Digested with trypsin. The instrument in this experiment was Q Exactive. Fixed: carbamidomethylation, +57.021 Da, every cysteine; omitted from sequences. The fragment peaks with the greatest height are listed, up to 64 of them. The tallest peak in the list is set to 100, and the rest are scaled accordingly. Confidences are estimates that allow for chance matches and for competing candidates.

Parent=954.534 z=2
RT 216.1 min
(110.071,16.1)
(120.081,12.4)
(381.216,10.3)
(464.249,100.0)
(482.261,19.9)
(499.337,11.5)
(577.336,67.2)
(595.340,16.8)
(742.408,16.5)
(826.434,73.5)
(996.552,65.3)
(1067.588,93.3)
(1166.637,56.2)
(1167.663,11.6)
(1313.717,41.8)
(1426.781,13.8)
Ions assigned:
imm F	120.081
b4+	381.216
b5-H2O+	464.249
b5+	482.261
y4+	499.337
b6-H2O+	577.336
b6+	595.340
b7+	742.408
y7+	826.434
y9+	996.552
y10+	1067.588
y11+	1166.637
y12+	1313.717
y13+	1426.781
Proposed peptide: [Gln->pyro-Glu]-QGVLTLFVAGLPDDVKPR
Confidence: good, 90%
Modified residues: cyclisation to pyroglutamate on the N-terminus | Bond coverage: 8 of 17 | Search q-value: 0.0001 | Protein: RRM domain-containing protein (SHCRBa_055_F12_F_220, A0A059Q1A7)